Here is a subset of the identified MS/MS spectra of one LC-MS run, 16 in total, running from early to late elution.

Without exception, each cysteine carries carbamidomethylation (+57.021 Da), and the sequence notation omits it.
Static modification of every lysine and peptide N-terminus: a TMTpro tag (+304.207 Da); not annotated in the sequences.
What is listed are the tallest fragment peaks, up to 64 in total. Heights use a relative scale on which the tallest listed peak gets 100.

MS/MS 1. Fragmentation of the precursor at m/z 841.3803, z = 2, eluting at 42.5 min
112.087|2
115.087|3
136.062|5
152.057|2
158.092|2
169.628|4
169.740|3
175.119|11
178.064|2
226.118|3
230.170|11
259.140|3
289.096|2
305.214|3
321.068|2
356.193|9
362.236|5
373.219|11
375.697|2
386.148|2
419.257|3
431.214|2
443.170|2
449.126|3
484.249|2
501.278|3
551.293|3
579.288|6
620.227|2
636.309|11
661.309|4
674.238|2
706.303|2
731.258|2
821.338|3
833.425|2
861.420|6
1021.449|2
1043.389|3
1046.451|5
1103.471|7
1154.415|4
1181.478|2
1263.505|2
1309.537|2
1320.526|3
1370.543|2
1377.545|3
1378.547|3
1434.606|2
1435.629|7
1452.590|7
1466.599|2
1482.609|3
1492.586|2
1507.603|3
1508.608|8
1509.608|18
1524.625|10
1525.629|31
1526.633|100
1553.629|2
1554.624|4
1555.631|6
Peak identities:
mz,ion
175.12,y1 +R
373.22,y3 +PT
501.28,y4 +Q
661.31,y5 +C
821.34,y6 +C
1046.45,y8 +PQ
1103.47,y9 +G
1263.51,y10 +C
1320.53,y11 +G
362.24,b1 +G
419.26,b2 +G
579.29,b3 +C
636.31,b4 +G
861.42,b6 +PQ
1021.45,b7 +C
1181.48,b8 +C
1309.54,b9 +Q
158.09,y1-NH3
259.14,y2-NH3
356.19,y3-NH3
484.25,y4-NH3
551.29,a3
833.43,a6
386.15,int PQC
443.17,int CGPQ
449.13,int QCC
674.24,int PQCCQ
112.09,R-NH3 immonium
305.21,tag ion
Top candidate: GGCGPQCCQPTR
P(correct): 0.99
Modified residues: only the fixed ones; Theoretical neutral mass: 1680.7455 Da; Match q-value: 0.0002; Protein: Slit homolog 3 protein (SLIT3, O75094); Measured neutral mass: 1680.746 Da

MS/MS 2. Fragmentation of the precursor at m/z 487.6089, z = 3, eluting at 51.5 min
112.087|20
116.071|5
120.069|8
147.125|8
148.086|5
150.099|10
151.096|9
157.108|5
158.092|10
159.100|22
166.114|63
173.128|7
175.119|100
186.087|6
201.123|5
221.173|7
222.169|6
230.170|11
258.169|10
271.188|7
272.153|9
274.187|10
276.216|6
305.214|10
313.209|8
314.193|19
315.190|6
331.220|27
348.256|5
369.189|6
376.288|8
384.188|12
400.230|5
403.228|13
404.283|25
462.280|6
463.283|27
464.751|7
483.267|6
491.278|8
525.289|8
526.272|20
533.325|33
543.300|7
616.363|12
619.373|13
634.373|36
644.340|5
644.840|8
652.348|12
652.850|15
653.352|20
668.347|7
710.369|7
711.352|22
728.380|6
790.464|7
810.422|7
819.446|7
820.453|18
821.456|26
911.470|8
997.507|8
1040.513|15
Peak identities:
mz,ion
175.12,y1 +R
331.22,y2 +R
166.11,y2++
543.30,y4 +PD
272.15,y4++
728.38,y6 +GQ
464.75,y8++ +TV
404.28,b1 +V
533.33,b2 +E
634.37,b3 +T
790.46,b5 +VG
157.11,y1-H2O
158.09,y1-NH3
313.21,y2-H2O
314.19,y2-NH3
525.29,y4-H2O
526.27,y4-NH3
653.35,y5-H2O
710.37,y6-H2O
711.35,y6-NH3
810.42,y7-NH3
911.47,y8-NH3
1040.51,y9-NH3
616.36,b3-H2O
376.29,a1
173.13,int TV-CO
186.09,int GQ
201.12,int TV
369.19,int PDR
112.09,R-NH3 immonium
305.21,tag ion
Top candidate: VETVGQPDRR
P(correct): 0.99
Modified residues: only the fixed ones; Theoretical neutral mass: 1459.8068 Da; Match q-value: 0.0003; Protein: Cytokine receptor-like factor 3 (CRLF3, Q8IUI8); Measured neutral mass: 1459.805 Da

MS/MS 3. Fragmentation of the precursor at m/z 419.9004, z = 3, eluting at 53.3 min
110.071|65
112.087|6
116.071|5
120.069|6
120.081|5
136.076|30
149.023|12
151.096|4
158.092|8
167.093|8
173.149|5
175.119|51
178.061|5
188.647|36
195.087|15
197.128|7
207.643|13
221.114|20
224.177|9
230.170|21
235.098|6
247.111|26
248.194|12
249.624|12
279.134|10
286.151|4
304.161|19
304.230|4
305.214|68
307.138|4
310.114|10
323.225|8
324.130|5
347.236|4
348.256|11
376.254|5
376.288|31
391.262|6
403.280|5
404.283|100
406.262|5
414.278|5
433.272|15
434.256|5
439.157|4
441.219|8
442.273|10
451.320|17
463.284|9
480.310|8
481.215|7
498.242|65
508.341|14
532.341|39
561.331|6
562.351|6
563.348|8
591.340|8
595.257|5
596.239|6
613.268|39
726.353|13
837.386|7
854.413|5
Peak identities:
mz,ion
175.12,y1 +R
304.16,y2 +E
441.22,y3 +H
221.11,y3++
498.24,y4 +G
249.62,y4++
613.27,y5 +D
307.14,y5++
726.35,y6 +L
854.41,y7 +Q
404.28,b1 +V
532.34,b2 +Q
158.09,y1-NH3
286.15,y2-H2O
481.22,y4-NH3
595.26,y5-H2O
596.24,y5-NH3
837.39,y7-NH3
376.29,a1
167.09,int GH-CO
195.09,int GH
310.11,int DGH
324.13,int GHE
439.16,int DGHE
110.07,H immonium
112.09,R-NH3 immonium
305.21,tag ion
Top candidate: VQLDGHER
P(correct): 0.99
Modified residues: only the fixed ones; Theoretical neutral mass: 1256.6798 Da; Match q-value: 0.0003; Protein: Protein orai-2 (ORAI2, Q96SN7); Measured neutral mass: 1256.679 Da

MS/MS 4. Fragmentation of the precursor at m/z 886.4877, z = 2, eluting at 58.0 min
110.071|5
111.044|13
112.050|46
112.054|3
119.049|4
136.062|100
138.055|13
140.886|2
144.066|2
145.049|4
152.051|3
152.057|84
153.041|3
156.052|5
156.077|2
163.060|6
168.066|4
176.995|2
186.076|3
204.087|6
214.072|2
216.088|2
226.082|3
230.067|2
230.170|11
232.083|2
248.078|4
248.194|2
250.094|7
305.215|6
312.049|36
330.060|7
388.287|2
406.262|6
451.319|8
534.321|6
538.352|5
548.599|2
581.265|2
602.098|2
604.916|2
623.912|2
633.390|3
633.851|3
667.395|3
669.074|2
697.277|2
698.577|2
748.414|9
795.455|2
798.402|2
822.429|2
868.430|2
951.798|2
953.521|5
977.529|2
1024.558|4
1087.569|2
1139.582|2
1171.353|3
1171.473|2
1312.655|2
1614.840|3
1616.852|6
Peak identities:
mz,ion
451.32,y1 +K
538.35,y2 +S
667.40,y3 +E
795.46,y4 +Q
953.52,y6 +GT
1024.56,y7 +A
1139.58,y8 +D
406.26,b1 +T
534.32,b2 +Q
633.39,b3 +V
748.41,b4 +D
977.53,b7 +AGT
1087.57,b8-H2O
305.22,tag ion
Top candidate: TQVDAGTQESK
P(correct): 0.90
Modified residues: only the fixed ones; Theoretical neutral mass: 1770.9609 Da; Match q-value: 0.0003; Protein: Alpha-protein kinase 3 (ALPK3, Q96L96); Measured neutral mass: 1770.961 Da

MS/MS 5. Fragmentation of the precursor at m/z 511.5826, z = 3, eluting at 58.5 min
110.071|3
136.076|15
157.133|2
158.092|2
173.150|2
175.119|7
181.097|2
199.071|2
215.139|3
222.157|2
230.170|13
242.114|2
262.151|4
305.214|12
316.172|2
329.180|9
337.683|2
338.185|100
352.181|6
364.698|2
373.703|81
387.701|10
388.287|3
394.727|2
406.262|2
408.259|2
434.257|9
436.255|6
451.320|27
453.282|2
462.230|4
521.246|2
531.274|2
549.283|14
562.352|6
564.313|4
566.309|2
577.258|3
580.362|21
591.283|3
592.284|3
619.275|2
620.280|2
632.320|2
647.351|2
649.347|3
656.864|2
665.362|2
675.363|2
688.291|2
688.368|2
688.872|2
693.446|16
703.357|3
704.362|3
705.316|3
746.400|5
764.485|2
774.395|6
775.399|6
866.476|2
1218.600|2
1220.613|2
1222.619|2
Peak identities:
mz,ion
175.12,y1 +R
262.15,y2 +S
462.23,y4 +AE
577.26,y5 +D
705.32,y6 +Q
436.26,b1 +M
564.31,b2 +Q
665.36,b3 +T
158.09,y1-NH3
688.29,y6-NH3
647.35,b3-H2O
408.26,a1
136.08,Y immonium
305.21,tag ion
Top candidate: MQTYQDAESR
P(correct): 0.90
Modified residues: only the fixed ones; Theoretical neutral mass: 1531.7261 Da; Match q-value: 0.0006; Protein: 5'-nucleotidase domain-containing protein 2 (NT5DC2, Q9H857); Measured neutral mass: 1531.726 Da

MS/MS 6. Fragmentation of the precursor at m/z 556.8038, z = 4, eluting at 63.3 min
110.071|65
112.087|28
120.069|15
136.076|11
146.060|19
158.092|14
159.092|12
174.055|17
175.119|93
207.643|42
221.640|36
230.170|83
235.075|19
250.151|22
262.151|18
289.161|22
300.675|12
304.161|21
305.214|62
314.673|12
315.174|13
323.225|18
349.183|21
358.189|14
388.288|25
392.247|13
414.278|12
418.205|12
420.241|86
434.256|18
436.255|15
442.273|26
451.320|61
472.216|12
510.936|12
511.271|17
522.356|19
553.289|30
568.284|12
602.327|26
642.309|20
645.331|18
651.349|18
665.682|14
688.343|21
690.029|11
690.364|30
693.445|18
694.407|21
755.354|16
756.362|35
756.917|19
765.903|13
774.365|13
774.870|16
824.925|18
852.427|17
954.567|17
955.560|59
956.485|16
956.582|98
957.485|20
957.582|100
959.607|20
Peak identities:
mz,ion
451.32,y1 +K
522.36,y2 +A
694.41,y4 +GD
602.33,y14+++
420.24,b1 +D
765.90,b11++
510.94,b11+++
568.28,b13+++ +GD
553.29,b7-NH3++
651.35,b9-NH3++
392.25,a1
112.09,R-NH3 immonium
305.21,tag ion
511.27,b11+++ isotope
Top candidate: DGRFEGRPVPDGDAK
P(correct): 0.90
Modified residues: only the fixed ones; Theoretical neutral mass: 2223.1893 Da; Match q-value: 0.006; Protein: SH3 and PX domain-containing protein 2B (SH3PXD2B, A1X283); Measured neutral mass: 2223.186 Da

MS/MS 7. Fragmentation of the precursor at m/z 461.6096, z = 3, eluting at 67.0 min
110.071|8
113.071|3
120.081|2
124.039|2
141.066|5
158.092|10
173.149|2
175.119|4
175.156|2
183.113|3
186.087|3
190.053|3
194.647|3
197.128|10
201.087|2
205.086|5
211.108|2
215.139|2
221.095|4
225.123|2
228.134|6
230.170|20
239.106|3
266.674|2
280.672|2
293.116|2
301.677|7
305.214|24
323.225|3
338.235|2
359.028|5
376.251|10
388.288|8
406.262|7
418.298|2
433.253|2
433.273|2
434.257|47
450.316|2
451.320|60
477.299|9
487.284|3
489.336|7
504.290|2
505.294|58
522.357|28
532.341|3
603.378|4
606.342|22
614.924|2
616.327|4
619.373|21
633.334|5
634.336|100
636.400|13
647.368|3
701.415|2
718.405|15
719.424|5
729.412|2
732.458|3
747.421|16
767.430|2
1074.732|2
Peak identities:
mz,ion
451.32,y1 +K
522.36,y2 +A
636.40,y3 +N
434.26,b1 +E
505.29,b2 +A
634.34,b3 +E
747.42,b4 +L
619.37,y3-NH3
732.46,y4-NH3
487.28,b2-H2O
616.33,b3-H2O
729.41,b4-H2O
406.26,a1
477.30,a2
606.34,a3
719.42,a4
158.09,int NA-CO
186.09,int NA
201.09,int AE
228.13,int LN
305.21,tag ion
Top candidate: EAELNAK
P(correct): 0.99
Modified residues: only the fixed ones; Theoretical neutral mass: 1381.8062 Da; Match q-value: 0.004; Protein: Nucleobindin-1 (NUCB1, Q02818); Measured neutral mass: 1381.807 Da

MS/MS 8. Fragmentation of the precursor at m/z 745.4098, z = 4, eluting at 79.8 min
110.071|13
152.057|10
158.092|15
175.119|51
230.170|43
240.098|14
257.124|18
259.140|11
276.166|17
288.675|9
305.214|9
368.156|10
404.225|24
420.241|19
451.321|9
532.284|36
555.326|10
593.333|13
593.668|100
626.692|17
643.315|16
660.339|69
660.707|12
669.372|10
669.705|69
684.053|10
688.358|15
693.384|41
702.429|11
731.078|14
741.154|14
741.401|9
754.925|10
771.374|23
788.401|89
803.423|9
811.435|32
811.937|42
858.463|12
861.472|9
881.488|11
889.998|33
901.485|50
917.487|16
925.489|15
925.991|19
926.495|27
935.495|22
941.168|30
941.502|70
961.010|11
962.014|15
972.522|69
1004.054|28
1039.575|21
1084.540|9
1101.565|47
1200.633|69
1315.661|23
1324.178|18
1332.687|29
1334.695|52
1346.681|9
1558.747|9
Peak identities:
mz,ion
175.12,y1 +R
276.17,y2 +T
404.23,y3 +Q
532.28,y4 +Q
660.34,y5 +Q
788.40,y6 +Q
901.49,y7 +L
972.52,y8 +A
1101.57,y9 +E
1200.63,y10 +V
1315.66,y11 +D
1558.75,y13 +NE
420.24,b1 +D
288.68,b2++ +R
555.33,b9+++
890.00,b10++ +D
593.67,b10+++
626.69,b11+++ +V
1004.05,b12++ +E
669.71,b12+++
1039.58,b13++ +A
693.38,b13+++
731.08,b14+++ +L
158.09,y1-NH3
259.14,y2-NH3
643.32,y5-NH3
771.37,y6-NH3
1084.54,y9-NH3
688.36,b3-NH3
858.46,b5-NH3
702.43,b7-NH3++
881.49,b10-NH3++
741.15,parent-NH3++++
257.12,int QQ
305.21,tag ion
741.40,parent-NH3++++ isotope
Top candidate: DRELGLKNEDVEALQQQQTR
P(correct): 0.99
Modified residues: only the fixed ones; Theoretical neutral mass: 2977.6078 Da; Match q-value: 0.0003; Protein: RILP-like protein 1 (RILPL1, Q5EBL4); Measured neutral mass: 2977.610 Da

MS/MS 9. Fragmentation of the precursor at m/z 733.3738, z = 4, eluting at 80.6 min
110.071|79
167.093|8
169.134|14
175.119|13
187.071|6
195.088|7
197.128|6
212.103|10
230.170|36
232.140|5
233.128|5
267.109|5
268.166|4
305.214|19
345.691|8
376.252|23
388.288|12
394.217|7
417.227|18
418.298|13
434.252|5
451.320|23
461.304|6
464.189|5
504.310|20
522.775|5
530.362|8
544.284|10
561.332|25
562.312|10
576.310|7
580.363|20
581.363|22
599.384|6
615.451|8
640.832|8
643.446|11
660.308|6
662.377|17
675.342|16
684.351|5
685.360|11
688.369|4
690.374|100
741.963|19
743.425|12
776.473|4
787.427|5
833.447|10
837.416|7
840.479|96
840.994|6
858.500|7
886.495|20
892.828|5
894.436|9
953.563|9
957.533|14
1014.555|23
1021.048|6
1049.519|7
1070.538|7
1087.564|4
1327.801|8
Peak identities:
mz,ion
175.12,y1 +R
1087.56,y9
544.28,y9++
837.42,y15++
894.44,y16++ +N
1049.52,y19++ +PNV
418.30,b1 +L
581.36,b2 +Y
833.45,b4 +HD
417.23,b4++
522.78,b6++ +PN
1070.54,y9-NH3
464.19,int HDPN
110.07,H immonium
305.21,tag ion
Top candidate: LYHDPNVNGGTELEPVEGNPYRR
P(correct): 0.90
Modified residues: only the fixed ones; Theoretical neutral mass: 2929.4643 Da; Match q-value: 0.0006; Protein: Nuclear pore complex protein Nup107 (NUP107, P57740); Measured neutral mass: 2929.466 Da

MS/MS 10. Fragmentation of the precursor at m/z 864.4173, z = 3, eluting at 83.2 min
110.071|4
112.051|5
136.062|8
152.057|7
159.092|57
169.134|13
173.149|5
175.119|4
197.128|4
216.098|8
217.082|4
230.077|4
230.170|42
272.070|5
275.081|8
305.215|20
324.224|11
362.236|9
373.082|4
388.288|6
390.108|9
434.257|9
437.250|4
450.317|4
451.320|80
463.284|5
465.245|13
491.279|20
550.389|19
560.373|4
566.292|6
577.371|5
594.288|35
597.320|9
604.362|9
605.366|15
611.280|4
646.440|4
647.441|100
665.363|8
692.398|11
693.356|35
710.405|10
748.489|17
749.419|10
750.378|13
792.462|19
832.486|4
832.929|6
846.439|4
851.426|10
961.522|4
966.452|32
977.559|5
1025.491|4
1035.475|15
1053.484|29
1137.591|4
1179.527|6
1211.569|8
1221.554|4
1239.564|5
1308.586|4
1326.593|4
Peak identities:
mz,ion
451.32,y1 +K
550.39,y2 +V
647.44,y3 +P
324.22,y3++
748.49,y4 +T
977.56,y6 +ND
1137.59,y7 +C
465.25,b1 +C
594.29,b2 +E
693.36,b3 +V
750.38,b4 +G
851.43,b5 +T
966.45,b6 +D
1053.48,b7 +S
1239.56,b8 +W
1326.59,b9 +S
1035.48,b7-H2O
1221.55,b8-H2O
1308.59,b9-H2O
437.25,a1
566.29,a2
665.36,a3
1025.49,a7
1211.57,a8
169.13,int PV-CO
197.13,int PV
216.10,int SQ
217.08,int TD
230.08,int ND
275.08,int CN
390.11,int CND
159.09,W immonium
305.22,tag ion
Top candidate: CEVGTDSWSQCNDTPVK
P(correct): 0.99
Modified residues: only the fixed ones; Theoretical neutral mass: 2590.2289 Da; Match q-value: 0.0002; Protein: Myomesin-1 (MYOM1, P52179); Measured neutral mass: 2590.230 Da

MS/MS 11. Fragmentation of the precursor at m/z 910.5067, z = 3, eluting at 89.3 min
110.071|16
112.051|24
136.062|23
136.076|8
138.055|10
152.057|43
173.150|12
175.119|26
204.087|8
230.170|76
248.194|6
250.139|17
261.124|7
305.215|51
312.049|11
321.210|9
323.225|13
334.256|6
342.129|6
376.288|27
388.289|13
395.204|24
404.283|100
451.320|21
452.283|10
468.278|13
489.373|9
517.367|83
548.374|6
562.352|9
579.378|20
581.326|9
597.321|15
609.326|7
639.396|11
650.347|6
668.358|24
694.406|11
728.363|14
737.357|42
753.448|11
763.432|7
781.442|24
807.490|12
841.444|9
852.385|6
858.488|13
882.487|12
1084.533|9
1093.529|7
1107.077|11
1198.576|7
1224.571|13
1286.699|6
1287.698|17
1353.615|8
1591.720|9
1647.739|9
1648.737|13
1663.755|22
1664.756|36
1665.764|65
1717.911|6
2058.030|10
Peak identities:
mz,ion
451.32,y1 +K
579.38,y2 +Q
694.41,y3 +D
807.49,y4 +L
1107.08,y14++
404.28,b1 +V
517.37,b2 +I
858.49,b5 +PED
562.35,y2-NH3
376.29,a1
489.37,a2
342.13,int PED
305.22,tag ion
Top candidate: VIPEDASESEEKLDQK
P(correct): 0.90
Modified residues: only the fixed ones; Theoretical neutral mass: 2728.4952 Da; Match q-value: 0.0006; Protein: Activity-dependent neuroprotector homeobox protein (ADNP, Q9H2P0); Measured neutral mass: 2728.498 Da

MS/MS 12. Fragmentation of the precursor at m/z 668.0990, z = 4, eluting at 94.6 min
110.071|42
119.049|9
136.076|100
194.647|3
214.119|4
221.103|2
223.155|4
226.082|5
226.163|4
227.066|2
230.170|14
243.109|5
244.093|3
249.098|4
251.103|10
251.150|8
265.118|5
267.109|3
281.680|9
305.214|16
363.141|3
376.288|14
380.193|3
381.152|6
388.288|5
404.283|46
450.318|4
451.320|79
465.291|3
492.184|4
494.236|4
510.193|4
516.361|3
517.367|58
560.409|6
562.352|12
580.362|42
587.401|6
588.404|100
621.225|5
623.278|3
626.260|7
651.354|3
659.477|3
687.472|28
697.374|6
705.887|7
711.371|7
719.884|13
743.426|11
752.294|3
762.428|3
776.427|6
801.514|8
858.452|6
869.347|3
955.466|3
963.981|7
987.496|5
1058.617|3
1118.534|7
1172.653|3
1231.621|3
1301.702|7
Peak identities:
mz,ion
451.32,y1 +K
226.16,y1++
580.36,y2 +E
743.43,y3 +Y
858.45,y4 +D
987.50,y5 +E
1118.53,y6 +M
1231.62,y7 +L
404.28,b1 +V
517.37,b2 +L
588.40,b3 +A
687.47,b4 +V
801.51,b5 +N
1058.62,b7 +QE
1172.65,b8 +N
1301.70,b9 +E
719.88,b10++ +H
776.43,b11++ +L
963.98,b14++ +MED
562.35,y2-H2O
281.68,y2-H2O++
711.37,b10-NH3++
955.47,b14-NH3++
376.29,a1
560.41,a3
659.48,a4
214.12,int VN
223.16,int HL-CO
226.08,int EN-H2O
243.11,int NQ
244.09,int EN
249.10,int EH-H2O
251.15,int HL
267.11,int EH
363.14,int NEH-H2O
380.19,int EHL
381.15,int NEH
494.24,int NEHL
510.19,int ENEH
110.07,H immonium
136.08,Y immonium
305.21,tag ion
Top candidate: VLAVNQENEHLMEDYEK
P(correct): 0.99
Modified residues: only the fixed ones; Theoretical neutral mass: 2668.3664 Da; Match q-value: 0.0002; Protein: Alpha-actinin-4 (ACTN4, O43707); Measured neutral mass: 2668.367 Da

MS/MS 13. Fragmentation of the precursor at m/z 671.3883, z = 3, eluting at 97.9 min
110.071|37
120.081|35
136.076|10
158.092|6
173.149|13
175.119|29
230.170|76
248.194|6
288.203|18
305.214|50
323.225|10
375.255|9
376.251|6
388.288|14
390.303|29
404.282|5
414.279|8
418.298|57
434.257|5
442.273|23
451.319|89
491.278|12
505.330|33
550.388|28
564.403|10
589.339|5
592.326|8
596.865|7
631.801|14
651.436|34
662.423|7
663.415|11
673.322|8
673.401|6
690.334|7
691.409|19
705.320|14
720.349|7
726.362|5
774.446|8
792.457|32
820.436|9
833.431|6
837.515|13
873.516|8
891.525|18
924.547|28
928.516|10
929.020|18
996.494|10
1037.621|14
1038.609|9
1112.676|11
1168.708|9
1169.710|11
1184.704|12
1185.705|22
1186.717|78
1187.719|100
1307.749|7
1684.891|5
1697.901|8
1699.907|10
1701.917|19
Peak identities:
mz,ion
175.12,y1 +R
288.20,y2 +I
596.87,y7++
1307.75,y8 +D
376.25,b1 +A
491.28,b2 +D
592.33,b3 +T
820.44,b5 +ID
158.09,y1-NH3
305.21,tag ion
Top candidate: ADTIDTIEKEIR
P(correct): 0.90
Modified residues: only the fixed ones; Theoretical neutral mass: 2011.1447 Da; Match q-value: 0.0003; Protein: Ubiquitin carboxyl-terminal hydrolase 15 (USP15, Q9Y4E8); Measured neutral mass: 2011.143 Da

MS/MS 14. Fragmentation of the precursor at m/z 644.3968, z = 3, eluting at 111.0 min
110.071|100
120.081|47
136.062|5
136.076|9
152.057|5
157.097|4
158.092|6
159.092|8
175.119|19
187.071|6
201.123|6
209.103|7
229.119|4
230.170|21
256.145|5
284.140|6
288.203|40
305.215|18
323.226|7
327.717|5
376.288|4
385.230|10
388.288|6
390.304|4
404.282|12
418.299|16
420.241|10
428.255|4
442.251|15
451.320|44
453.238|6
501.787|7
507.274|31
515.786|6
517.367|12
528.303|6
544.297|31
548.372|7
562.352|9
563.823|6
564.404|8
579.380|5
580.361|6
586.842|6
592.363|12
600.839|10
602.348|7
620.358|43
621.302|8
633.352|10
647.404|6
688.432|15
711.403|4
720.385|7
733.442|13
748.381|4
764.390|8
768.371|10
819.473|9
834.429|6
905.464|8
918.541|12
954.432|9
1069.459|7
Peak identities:
mz,ion
451.32,y1 +K
564.40,y2 +I
404.28,b1 +V
517.37,b2 +L
688.43,b4 +GN
819.47,b5 +M
918.54,b6 +V
528.30,b7++ +H
563.82,b8++ +A
620.36,b9++ +I
376.29,a1
110.07,H immonium
305.22,tag ion
Top candidate: VLGNMVHAIQIK
P(correct): 0.99
Modified residues: only the fixed ones; Theoretical neutral mass: 1930.1683 Da; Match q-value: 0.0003; Protein: Neurofibromin (NF1, P21359); Measured neutral mass: 1930.169 Da
Likely co-fragmented peptide: DSLLQDGEFSMDLR, charge 3, m/z 643.99; its peaks: y1 175.12, y2 288.20, b2 507.27, y5 621.30, b4 733.44, y6 768.37, y8 954.43, y9 1069.46

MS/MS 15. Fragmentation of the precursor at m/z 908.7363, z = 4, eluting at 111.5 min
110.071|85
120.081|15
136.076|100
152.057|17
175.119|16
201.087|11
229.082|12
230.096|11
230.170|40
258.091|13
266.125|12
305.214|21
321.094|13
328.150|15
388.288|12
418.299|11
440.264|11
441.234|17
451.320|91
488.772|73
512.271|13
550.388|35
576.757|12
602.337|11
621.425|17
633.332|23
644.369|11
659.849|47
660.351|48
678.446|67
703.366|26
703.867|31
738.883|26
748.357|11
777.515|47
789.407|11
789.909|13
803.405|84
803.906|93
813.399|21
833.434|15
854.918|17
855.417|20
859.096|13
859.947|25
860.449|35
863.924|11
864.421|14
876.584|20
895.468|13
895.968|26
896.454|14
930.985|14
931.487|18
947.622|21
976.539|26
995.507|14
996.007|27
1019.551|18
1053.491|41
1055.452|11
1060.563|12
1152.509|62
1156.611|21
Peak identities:
mz,ion
451.32,y1 +K
550.39,y2 +V
621.43,y3 +A
678.45,y4 +G
777.52,y5 +V
876.58,y6 +V
947.62,y7 +A
976.54,b6
488.77,b6++
602.34,b9++ +GGL
659.85,b10++ +D
703.37,b11++ +S
738.88,b12++ +A
803.41,b13++ +E
859.95,b14++ +L
895.47,b15++ +A
930.99,b16++ +A
995.51,b17++ +E
201.09,int EA
266.13,int HQ
110.07,H immonium
305.21,tag ion
660.35,b10++ isotope
703.87,b11++ isotope
803.91,b13++ isotope
860.45,b14++ isotope
895.97,b15++ isotope
931.49,b16++ isotope
996.01,b17++ isotope
Top candidate: RLEASDGGLDSAELAAELGMEHQAVVGAVK
P(correct): 0.98
Modified residues: only the fixed ones; Theoretical neutral mass: 3630.9173 Da; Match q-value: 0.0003; Protein: Phenylalanine--tRNA ligase alpha subunit (FARSA, Q9Y285); Measured neutral mass: 3630.916 Da
Likely co-fragmented peptide: GMQELGVHPDQETYTDYVIPCFDSVNSAR, charge 4, m/z 908.93; its peaks: y1 175.12, y6 633.33, y7 748.36, b7 1019.55, y9 1055.45, y10 1152.51, b8 1156.61

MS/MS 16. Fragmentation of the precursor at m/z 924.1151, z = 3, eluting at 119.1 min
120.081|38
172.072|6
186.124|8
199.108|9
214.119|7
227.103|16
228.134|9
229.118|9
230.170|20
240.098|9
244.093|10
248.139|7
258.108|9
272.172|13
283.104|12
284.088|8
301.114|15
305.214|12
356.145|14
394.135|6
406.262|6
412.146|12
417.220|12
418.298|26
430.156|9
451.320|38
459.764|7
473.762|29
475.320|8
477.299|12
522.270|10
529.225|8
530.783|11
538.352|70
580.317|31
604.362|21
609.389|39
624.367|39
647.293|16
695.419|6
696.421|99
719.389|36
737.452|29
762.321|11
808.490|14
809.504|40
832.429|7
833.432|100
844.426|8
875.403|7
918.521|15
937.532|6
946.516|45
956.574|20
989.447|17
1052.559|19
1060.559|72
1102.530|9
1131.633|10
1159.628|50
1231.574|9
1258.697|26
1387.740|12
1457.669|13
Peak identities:
mz,ion
272.17,y2 +PR
647.29,y5 +CTN
762.32,y6 +D
875.40,y7 +L
989.45,y8 +N
1102.53,y9 +I
1231.57,y10 +E
1457.67,y12 +PE
406.26,b1 +T
477.30,b2 +A
624.37,b3 +F
737.45,b4 +L
808.49,b5 +A
937.53,b6 +E
1052.56,b7 +D
120.08,F immonium
305.21,tag ion
Top candidate: TAFLAEDFNPEEINLDCTNPR
P(correct): 0.99
Modified residues: only the fixed ones; Theoretical neutral mass: 2769.3241 Da; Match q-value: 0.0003; Protein: Rab-like protein 3 (RABL3, Q5HYI8); Measured neutral mass: 2769.323 Da
Likely co-fragmented peptide: LGEDNINVVEGNEQFISASK, charge 3, m/z 924.50; its peaks: y1 451.32, b2 475.32, y2 538.35, b3 604.36, y3 609.39, y4 696.42, b4 719.39, y5 809.50, b5 833.43, b6 946.52, y6 956.57, b7 1060.56, b8 1159.63, b9 1258.70, b10 1387.74

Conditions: The origin of the sample is Homo sapiens. The study asks how a gain-of-function mutation in the ubiquitin ligase adaptor KLHL24 causes heart failure. It compares patient-derived induced pluripotent stem cell cardiomyocytes carrying the mutation with gene-repaired isogenic controls by TMT proteomics, and patient left ventricle tissue with control tissue by label-free proteomics. The digestion used trypsin. Fragmentation was carried out by HCD, with Orbitrap Exploris 480 as the instrument.